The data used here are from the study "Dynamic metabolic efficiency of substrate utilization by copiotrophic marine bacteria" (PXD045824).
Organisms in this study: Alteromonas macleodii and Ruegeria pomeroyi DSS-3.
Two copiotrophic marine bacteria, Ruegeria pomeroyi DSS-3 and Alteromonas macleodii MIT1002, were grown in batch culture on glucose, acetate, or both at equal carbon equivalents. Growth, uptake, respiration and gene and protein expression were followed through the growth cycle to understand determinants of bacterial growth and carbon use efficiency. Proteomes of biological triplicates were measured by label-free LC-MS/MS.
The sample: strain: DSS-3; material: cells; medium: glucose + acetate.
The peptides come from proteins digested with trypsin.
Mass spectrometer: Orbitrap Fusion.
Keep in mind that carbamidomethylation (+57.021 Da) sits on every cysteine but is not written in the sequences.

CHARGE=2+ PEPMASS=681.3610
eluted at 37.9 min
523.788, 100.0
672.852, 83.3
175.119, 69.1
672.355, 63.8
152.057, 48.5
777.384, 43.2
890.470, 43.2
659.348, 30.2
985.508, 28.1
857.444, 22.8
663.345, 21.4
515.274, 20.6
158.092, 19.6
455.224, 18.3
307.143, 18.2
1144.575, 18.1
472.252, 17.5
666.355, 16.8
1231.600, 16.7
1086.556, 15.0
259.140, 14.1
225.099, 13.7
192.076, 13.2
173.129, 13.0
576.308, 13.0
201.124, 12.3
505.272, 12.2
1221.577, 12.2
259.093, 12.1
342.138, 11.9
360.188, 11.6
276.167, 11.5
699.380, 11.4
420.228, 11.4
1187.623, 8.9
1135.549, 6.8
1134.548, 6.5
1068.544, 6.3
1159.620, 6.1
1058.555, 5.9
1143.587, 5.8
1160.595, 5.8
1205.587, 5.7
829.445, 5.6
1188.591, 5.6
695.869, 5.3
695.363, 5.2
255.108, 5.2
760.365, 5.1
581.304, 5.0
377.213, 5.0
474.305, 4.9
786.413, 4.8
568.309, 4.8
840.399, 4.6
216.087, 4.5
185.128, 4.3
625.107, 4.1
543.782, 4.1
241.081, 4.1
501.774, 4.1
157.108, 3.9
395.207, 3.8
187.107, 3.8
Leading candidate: LSDRLNSAQTTR (prob. 99%)
Modifications: none
Elemental formula: C54H96N20O21
Calculated monoisotopic mass: 1360.7059 Da
Cleavages seen: 10 of 11
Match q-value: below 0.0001
Protein: Exodeoxyribonuclease 7 large subunit (xseA, Q5LTR9)
Location: 387-398
Organism: Ruegeria pomeroyi
Measured neutral mass: 1360.707 Da
Fragment annotation: y1 (175.119); y2 (276.167); y3 (377.213); y4 (505.272); y5 (576.308); y6 (663.345); y7 (777.384); y8 (890.470); y9^2 (523.788); y10^2 (581.304); b2 (201.124); b4 (472.252); b6 (699.380); b7 (786.413); b8 (857.444); b9 (985.508); b10 (1086.556); b10^2 (543.782); y1-18 (157.108); y1-17 (158.092); y2-17 (259.140); y3-17 (360.188); y7-17 (760.365); y9-17^2 (515.274); y10-18 (1143.587); y10-17 (1144.575); y11-17 (1231.600); b4-17 (455.224); b5-17 (568.309); b8-18^2 (420.228); b10-18 (1068.544); a2 (173.129); a10 (1058.555); parent-18^2 (672.355); parent-17^2 (672.852)